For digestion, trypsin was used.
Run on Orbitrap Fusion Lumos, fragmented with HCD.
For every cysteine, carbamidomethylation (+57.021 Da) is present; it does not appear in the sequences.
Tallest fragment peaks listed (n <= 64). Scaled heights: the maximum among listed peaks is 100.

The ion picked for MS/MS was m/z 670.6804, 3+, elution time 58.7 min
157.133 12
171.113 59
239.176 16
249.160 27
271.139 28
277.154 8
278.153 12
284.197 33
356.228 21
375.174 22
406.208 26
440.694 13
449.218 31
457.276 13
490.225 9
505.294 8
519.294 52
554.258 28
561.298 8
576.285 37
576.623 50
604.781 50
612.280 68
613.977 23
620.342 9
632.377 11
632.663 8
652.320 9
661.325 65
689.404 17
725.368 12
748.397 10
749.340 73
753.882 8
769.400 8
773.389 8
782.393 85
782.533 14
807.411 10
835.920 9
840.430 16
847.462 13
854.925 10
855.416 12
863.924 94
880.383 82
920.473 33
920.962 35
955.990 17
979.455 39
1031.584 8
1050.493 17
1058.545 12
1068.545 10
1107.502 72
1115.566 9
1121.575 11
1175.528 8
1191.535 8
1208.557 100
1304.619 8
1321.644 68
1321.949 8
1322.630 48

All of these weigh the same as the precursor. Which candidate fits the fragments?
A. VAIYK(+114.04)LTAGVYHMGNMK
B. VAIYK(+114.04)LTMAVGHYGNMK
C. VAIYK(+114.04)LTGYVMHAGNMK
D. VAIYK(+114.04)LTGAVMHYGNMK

D, peptide VAIYK(+114.04)LTGAVMHYGNMK.

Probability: 0.99
Peak assignments: 278.153 = y_2, 449.218 = y_4, 612.280 = y_5, 749.340 = y_6, 375.174 = y_6^2, 880.383 = y_7, 440.694 = y_7^2, 979.455 = y_8, 490.225 = y_8^2, 1050.493 = y_9, 1107.502 = y_10, 554.258 = y_10^2, 1208.557 = y_11, 604.781 = y_11^2, 1321.644 = y_12, 661.325 = y_12^2, 782.393 = y_13^2, 863.924 = y_14^2, 576.285 = y_14^3, 920.473 = y_15^2, 613.977 = y_15^3, 955.990 = y_16^2, 171.113 = b_2, 284.197 = b_3, 689.404 = b_5, 1031.584 = b_9, 1191.535 = y_11-NH3, 1304.619 = y_12-NH3, 652.320 = y_12-H2O^2, 773.389 = y_13-H2O^2, 854.925 = y_14-H2O^2, 855.416 = y_14-NH3^2, 249.160 = int IY-CO, 277.154 = int IY, 356.228 = int K(+114.04)L, 406.208 = int YK(+114.04), 457.276 = int K(+114.04)LT, 519.294 = int IYK(+114.04), 620.342 = int YK(+114.04)LT, 632.377 = int IYK(+114.04)L, 576.623 = y_14^3+i